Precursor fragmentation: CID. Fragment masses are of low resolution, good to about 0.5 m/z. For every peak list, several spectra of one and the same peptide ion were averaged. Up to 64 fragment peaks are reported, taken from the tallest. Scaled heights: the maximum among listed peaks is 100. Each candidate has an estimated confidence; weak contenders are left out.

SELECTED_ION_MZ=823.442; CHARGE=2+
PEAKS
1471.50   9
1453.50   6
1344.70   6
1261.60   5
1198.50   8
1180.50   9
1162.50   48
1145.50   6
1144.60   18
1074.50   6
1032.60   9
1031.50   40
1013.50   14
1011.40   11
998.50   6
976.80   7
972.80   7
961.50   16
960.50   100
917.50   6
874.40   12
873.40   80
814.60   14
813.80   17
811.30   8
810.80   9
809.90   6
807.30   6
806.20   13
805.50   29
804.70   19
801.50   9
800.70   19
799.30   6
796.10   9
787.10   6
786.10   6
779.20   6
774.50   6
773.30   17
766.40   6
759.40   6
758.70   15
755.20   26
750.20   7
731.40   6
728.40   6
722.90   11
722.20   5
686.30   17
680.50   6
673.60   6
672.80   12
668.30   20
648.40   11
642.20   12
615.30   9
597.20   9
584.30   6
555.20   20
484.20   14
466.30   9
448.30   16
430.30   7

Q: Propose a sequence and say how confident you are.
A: ALLSVMASPQSLCGLR (0.99)

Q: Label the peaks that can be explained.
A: y9 = 960.50 | y8 = 873.40 | y11 = 1162.50 | y10 = 1031.50 | b7-H2O = 668.30 | y11-H2O = 1144.60 | b7 = 686.30 | b8 = 773.30 | y9 isotope = 961.50 | y4 = 448.30 | b5 = 484.20 | y10-H2O = 1013.50 | y8 isotope = 874.40 | y6 = 648.40 | b5-H2O = 466.30 | b12-H2O = 1180.50 | b6 = 615.30 | b6-H2O = 597.20 | y10 isotope = 1032.60 | b12 = 1198.50 | y4-H2O = 430.30 | y7-NH3 = 759.40 | y14++ = 731.40 | b10 = 998.50 | y12 = 1261.60

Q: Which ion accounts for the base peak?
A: The peak at m/z 960.50 is y9: the last 9 residues (SPQSLCGLR), charge 1+.